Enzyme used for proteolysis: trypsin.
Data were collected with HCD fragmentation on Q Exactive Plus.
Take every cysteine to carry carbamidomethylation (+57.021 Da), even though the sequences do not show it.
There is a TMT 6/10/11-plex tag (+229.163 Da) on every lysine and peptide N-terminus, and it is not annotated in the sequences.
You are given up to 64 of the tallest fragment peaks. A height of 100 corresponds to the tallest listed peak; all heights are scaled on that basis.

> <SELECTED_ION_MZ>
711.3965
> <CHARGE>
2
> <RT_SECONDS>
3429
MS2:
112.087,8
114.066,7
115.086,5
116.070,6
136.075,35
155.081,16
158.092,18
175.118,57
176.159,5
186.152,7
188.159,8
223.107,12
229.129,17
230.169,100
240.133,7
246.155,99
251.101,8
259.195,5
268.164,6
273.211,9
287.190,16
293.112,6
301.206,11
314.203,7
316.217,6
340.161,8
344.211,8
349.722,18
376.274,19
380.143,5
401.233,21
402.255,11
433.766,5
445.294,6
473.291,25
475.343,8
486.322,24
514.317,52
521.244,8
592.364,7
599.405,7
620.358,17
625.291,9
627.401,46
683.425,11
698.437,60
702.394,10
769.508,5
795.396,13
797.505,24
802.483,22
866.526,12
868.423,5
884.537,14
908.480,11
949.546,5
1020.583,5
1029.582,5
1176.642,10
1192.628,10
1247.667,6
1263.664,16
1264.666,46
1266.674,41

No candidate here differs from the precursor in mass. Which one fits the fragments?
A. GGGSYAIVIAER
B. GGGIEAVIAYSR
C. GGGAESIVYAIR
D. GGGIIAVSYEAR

GGGIIAVSYEAR, candidate D.

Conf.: 99%
Identified fragments: y_1 = 175.118, y_2 = 246.155, y_5 = 625.291, y_7 = 795.396, y_8 = 908.480, b_1 = 287.190, b_2 = 344.211, b_3 = 401.233, b_4 = 514.317, b_5 = 627.401, b_6 = 698.437, b_7 = 797.505, b_8 = 884.537, b_10 = 1176.642, y_1-NH3 = 158.092, y_2-NH3 = 229.129, b_8-H2O = 866.526, b_9-H2O = 1029.582, a_1 = 259.195, a_2 = 316.217, a_4 = 486.322, a_5 = 599.405, a_7 = 769.508, precursor-H2O²⁺ = 702.394, SY-CO internal = 223.107, SY internal = 251.101, YE internal = 293.112, SYE internal = 380.143, Imm-R-NH3 = 112.087, Imm-Y = 136.075, whole tag = 230.169